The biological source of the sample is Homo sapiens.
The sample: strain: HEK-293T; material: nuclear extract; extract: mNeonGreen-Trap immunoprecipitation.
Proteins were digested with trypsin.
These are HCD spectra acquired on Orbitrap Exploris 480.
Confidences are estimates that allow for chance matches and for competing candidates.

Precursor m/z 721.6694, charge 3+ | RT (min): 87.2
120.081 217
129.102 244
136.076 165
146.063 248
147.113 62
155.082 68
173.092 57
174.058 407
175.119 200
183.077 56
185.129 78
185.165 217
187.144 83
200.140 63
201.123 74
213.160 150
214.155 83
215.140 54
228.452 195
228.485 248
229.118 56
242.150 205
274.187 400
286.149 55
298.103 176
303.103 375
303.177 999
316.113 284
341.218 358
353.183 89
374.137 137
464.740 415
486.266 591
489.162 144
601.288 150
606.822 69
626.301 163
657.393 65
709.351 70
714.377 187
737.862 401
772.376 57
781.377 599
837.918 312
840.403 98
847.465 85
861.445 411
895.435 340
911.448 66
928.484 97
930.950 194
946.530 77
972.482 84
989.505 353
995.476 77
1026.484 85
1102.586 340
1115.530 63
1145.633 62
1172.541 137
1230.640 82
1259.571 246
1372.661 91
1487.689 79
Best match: (+42.01)-MEADLSGFNIDAPRWDQR
Certainty: 0.99
PTMs: acetylation on the N-terminus
Elemental formula: C93H139N27O31S
Theoretical neutral mass: 2161.9851 Da
Precursor error: +0.6 ppm
Backbone bonds with an ion: 10 of 17
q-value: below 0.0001
Neutral mass: 2161.986 Da
Order not fixed by the main ion series: F8-D11, A12-D16
Assigned peaks:
120.081 217 imm F
129.102 244 ?
136.076 165 ?
146.063 248 a1
147.113 62 ?
155.082 68 ?
173.092 57 ?
174.058 407 b1
175.119 200 y1
183.077 56 ?
185.129 78 ?
185.165 217 ?
187.144 83 ?
200.140 63 ?
201.123 74 int. LS
213.160 150 ?
214.155 83 ?
215.140 54 ?
228.452 195 ?
228.485 248 ?
229.118 56 int. DL
242.150 205 ?
274.187 400 ?
286.149 55 y2-NH3
298.103 176 int. EAD-H2O
303.103 375 b2
303.177 999 y2
316.113 284 int. EAD
341.218 358 ?
353.183 89 ?
374.137 137 b3
464.740 415 y7^2+
486.266 591 ?
489.162 144 b4
601.288 150 ?
606.822 69 ?
626.301 163 ?
657.393 65 ?
709.351 70 y11^2+
714.377 187 ?
737.862 401 y12^2+
772.376 57 y13-H2O^2+
781.377 599 y13^2+
837.918 312 y14^2+
840.403 98 y6-NH3
847.465 85 ?
861.445 411 ?
895.435 340 y15^2+
911.448 66 y7-NH3
928.484 97 y7
930.950 194 y16^2+
946.530 77 ?
972.482 84 ?
989.505 353 ?
995.476 77 y17^2+
1026.484 85 y8-NH3
1102.586 340 ?
1115.530 63 ?
1145.633 62 ?
1172.541 137 ?
1230.640 82 ?
1259.571 246 ?
1372.661 91 ?
1487.689 79 ?